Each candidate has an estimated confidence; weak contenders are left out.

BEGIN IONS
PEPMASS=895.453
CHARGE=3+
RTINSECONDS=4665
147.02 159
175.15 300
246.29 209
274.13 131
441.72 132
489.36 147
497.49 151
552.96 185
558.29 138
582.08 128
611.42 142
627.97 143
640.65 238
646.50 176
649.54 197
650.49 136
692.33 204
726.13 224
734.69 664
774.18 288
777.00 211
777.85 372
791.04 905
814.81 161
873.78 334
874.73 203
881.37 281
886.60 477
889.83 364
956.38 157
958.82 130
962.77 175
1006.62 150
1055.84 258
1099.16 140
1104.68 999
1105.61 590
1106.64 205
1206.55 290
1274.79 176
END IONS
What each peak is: 246.29 = y2+, 646.50 = y6+, 1104.68 = y10+, 552.96 = y10++, 1274.79 = y12+, 1006.62 = y20++, 1206.55 = y25++, 274.13 = b2+, 489.36 = b5+, 649.54 = b14++, 734.69 = b16++, 791.04 = b17++, 962.77 = b20++, 558.29 = b6-H2O+, 175.15 = b1+ or y1+, 889.83 = parent-H2O+++, 1105.61 = y10+ M+1
Candidate: [Carbamyl]-MVGGTSPGKGGSTHLGLPVFDTVAEAR
ID confidence: 35%

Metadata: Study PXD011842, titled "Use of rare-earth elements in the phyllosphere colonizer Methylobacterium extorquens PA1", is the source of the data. Sample species: Methylorubrum extorquens PA1. Enzymatic digestion was performed using trypsin. Precursors were fragmented using HCD; instrument: Orbitrap Fusion. Fragment tolerance: 0.5 m/z.